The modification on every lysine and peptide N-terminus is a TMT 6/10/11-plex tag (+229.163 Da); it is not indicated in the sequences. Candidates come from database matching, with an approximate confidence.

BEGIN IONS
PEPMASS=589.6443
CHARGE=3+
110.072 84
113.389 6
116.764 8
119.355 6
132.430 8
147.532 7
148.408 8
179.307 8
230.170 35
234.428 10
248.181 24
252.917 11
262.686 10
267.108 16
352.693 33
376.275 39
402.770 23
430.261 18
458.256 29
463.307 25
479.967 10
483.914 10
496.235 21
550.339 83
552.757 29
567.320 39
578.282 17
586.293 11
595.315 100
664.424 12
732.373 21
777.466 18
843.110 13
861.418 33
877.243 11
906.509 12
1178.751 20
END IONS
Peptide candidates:
#1 NNHHEENISSK, probability 0.99
Elemental formula: C68[13C]8H121N21[15N]2O25; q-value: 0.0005
Matched peaks: 110.072 (immonium H) | 230.170 (cleaved tag) | 267.108 (HE internal) | 376.275 (y1) | 430.261 (a2) | 458.256 (b2) | 463.307 (y2) | 550.339 (y3) | 552.757 (b7++) | 567.320 (a3) | 578.282 (b3-NH3) | 595.315 (b3) | 732.373 (b4) | 777.466 (y5) | 861.418 (b5) | 906.509 (y6)

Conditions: The sample was obtained from Canis lupus familiaris. Experimental condition: strain: MDCK-II. Cleavage enzyme: trypsin. Acquisition instrument: Orbitrap Fusion Lumos.